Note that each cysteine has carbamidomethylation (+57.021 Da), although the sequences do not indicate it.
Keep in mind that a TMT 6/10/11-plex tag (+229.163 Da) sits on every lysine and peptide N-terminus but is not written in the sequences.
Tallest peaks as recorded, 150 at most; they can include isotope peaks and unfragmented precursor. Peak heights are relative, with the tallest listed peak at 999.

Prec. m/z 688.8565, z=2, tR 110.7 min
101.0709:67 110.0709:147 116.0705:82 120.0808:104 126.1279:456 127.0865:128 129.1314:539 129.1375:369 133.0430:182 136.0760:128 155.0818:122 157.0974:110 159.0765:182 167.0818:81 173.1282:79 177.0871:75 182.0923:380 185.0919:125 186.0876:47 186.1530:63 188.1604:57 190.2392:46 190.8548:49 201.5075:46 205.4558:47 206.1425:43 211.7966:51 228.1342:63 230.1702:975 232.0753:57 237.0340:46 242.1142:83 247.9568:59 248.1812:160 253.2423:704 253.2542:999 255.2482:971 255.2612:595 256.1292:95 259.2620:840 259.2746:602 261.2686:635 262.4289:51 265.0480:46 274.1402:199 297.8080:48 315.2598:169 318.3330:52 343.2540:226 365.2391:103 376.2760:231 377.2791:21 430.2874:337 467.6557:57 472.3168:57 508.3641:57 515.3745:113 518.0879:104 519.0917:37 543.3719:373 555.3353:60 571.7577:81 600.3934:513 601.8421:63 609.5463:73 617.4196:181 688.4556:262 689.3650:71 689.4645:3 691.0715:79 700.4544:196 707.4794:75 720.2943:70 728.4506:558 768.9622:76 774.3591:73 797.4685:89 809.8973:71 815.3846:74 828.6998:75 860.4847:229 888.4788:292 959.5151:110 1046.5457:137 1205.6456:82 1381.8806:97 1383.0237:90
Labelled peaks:
ion	m/z
immonium Q	101.0709
reporter	126.1279
reporter	129.1314
reporter	129.1375
immonium C(cam)	133.0430
y_2-H2O	159.0765
y_2	177.0871
cleaved tag	230.1702
SGP internal	242.1142
y_3-H2O	256.1292
y_3	274.1402
a_1	315.2598
b_1	343.2540
b_2	430.2874
a_3	515.3745
b_3	543.3719
b_4	600.3934
a_5	700.4544
b_5	728.4506
a_6	860.4847
b_6	888.4788
b_7	959.5151
b_8	1046.5457
Proposed peptide: LSLGQCASGPSA
Match probability: 0.99
Formula: C54[13C]4H98N15[15N]O20S; Calculated mass: 1375.6969 Da; Error: +1.2 ppm; Backbone bonds with an ion: 10 of 11; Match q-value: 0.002; Residues whose order the peaks leave open: S11-A12

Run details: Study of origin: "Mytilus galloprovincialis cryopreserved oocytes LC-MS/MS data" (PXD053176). The sample derives from Mytilus galloprovincialis. Sample conditions: material: oocytes; multiplexed conditions: seawater control, DMSO 1.5 M, ethylene glycol 1.5 M, each cryoprotectant with flash freezing or monitored slow freezing; fraction: 4. Enzyme: trypsin. Instrument = LTQ Orbitrap Elite.